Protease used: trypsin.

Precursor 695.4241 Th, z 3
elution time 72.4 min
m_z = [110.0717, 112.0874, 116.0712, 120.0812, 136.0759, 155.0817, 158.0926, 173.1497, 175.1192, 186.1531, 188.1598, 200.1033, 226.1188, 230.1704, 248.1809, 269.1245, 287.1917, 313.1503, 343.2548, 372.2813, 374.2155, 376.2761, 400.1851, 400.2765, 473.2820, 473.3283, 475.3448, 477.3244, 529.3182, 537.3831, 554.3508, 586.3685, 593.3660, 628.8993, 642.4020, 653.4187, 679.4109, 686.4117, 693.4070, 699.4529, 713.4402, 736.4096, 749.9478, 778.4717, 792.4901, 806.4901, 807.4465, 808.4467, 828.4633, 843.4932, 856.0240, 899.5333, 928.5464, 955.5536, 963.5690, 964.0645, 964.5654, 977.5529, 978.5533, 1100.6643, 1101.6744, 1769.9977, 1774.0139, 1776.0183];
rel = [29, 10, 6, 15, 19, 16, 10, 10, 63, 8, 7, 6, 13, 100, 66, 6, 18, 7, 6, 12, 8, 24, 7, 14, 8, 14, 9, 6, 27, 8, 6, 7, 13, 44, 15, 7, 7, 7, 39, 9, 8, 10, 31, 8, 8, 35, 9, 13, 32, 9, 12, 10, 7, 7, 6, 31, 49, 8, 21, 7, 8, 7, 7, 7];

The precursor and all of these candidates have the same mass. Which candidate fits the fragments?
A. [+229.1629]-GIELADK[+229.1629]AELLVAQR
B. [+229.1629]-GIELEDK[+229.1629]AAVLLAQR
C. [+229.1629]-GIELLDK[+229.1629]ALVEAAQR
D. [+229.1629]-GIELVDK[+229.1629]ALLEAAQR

It's A: [+229.1629]-GIELADK[+229.1629]AELLVAQR. b and y ions with a match: 20 for A, 12 for B, 10 for C and 11 for D.

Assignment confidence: confident
Assigned peaks:
- 112.0874: Imm-R-17
- 158.0926: y1-17
- 175.1192: y1
- 200.1033: internal AQ
- 230.1704: cleaved tag
- 287.1917: b1
- 372.2813: a2
- 374.2155: y3
- 400.2765: b2
- 473.2820: y4
- 529.3182: b3
- 586.3685: y5
- 593.3660: b7^2
- 628.8993: y9^2
- 642.4020: b4
- 686.4117: y10^2
- 693.4070: b9^2
- 699.4529: y6
- 713.4402: b5
- 749.9478: b10^2
- 778.4717: y12^2
- 806.4901: b11^2
- 828.4633: b6
- 856.0240: b12^2
- 899.5333: y8